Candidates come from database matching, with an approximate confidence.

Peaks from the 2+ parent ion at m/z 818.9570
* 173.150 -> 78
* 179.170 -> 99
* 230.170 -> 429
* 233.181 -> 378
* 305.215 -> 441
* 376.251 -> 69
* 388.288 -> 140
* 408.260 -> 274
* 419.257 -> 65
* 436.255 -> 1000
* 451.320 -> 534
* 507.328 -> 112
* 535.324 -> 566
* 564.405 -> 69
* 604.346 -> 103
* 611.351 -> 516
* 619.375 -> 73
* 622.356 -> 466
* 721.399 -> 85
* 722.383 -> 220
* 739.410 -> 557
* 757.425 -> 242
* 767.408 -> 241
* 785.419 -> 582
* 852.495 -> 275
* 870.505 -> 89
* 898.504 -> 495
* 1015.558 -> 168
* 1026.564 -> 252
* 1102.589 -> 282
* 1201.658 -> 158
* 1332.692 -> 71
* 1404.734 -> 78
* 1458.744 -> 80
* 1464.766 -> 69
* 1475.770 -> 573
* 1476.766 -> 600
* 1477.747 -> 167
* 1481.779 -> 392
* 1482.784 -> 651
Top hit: (tmtpro)-MVSYIQC(cam)K(tmtpro)
Match probability: 99%
Mods: a TMTpro tag on the N-terminus, carbamidomethylation on C7 and a TMTpro tag on K8
Precursor error: +1.3 ppm
Intensity explained: 65%
Backbone bonds with an ion: 7 of 7
Protein's organism: Homo sapiens
Observed mass: 1635.899 Da
Annotated peaks: 305.215 cleaved tag, 408.260 a1, 436.255 b1, 451.320 y1, 507.328 a2, 535.324 b2, 604.346 b3-H2O, 611.351 y2, 622.356 b3, 721.399 y3-H2O, 722.383 y3-NH3, 739.410 y3, 757.425 a4, 767.408 b4-H2O, 785.419 b4, 852.495 y4, 870.505 a5, 898.504 b5, 1015.558 y5, 1026.564 b6, 1102.589 y6, 1201.658 y7

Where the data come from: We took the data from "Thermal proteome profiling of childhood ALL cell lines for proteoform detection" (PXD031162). Organism: Homo sapiens. Conditions of this sample: material: cells; health: childhood B cell precursor acute lymphoblastic leukemia; extract: soluble protein after heat treatment; fraction: 56. Protein digestion was performed with trypsin. Run on Q Exactive HF, fragmented with HCD.